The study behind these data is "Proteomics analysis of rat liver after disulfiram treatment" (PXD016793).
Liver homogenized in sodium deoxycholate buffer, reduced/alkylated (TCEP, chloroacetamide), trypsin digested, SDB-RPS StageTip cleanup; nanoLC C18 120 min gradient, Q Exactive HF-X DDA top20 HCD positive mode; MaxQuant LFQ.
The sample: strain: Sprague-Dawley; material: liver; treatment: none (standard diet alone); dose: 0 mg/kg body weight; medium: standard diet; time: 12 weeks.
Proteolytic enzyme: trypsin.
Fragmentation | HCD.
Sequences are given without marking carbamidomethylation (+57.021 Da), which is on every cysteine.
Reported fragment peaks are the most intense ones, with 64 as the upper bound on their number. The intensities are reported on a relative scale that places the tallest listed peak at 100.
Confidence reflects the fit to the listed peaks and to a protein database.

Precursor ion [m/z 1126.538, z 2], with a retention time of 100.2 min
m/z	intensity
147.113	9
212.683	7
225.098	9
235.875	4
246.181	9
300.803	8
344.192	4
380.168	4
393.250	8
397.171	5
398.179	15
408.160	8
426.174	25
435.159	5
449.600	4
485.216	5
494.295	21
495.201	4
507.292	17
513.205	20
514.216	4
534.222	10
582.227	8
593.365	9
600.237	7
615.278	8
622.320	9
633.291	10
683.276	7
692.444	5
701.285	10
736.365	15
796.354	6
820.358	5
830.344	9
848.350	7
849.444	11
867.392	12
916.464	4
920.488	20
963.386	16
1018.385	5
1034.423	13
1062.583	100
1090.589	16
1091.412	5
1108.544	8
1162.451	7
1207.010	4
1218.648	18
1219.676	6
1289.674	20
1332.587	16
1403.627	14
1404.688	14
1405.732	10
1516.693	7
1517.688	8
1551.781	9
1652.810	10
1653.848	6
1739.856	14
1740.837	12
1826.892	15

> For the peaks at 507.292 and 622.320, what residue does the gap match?
Between the peaks lies a gap of 115.028, matching aspartate (D), for which the residue mass is 115.027.

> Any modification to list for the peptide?
No reportable modification.

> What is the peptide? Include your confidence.
SNSHSSTFDAGAGIALNDNFVK, probability 99%

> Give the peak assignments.
147.113 -> y1 | 225.098 -> internal-SH | 246.181 -> y2 | 393.250 -> y3 | 398.179 -> a4 | 408.160 -> b4-H2O | 426.174 -> b4 | 495.201 -> b5-H2O | 507.292 -> y4 | 513.205 -> b5 | 582.227 -> b6-H2O | 600.237 -> b6 | 622.320 -> y5 | 683.276 -> b7-H2O | 701.285 -> b7 | 736.365 -> y6 | 820.358 -> a8 | 830.344 -> b8-H2O | 848.350 -> b8 | 849.444 -> y7 | 920.488 -> y8 | 963.386 -> b9 | 1034.423 -> b10 | 1090.589 -> y10 | 1218.648 -> y12 | 1289.674 -> y13 | 1332.587 -> b14 | 1403.627 -> b15 | 1516.693 -> b16 | 1517.688 -> b16 M+1 | 1551.781 -> y15 | 1652.810 -> y16 | 1739.856 -> y17 | 1826.892 -> y18

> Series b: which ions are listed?
b4, b5, b6, b7, b8, b9, b10, b14, b15 and b16.

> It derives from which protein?
Glyceraldehyde-3-phosphate dehydrogenase (Gapdh, P04797), residues 286 to 307 (shared; other genes: 7).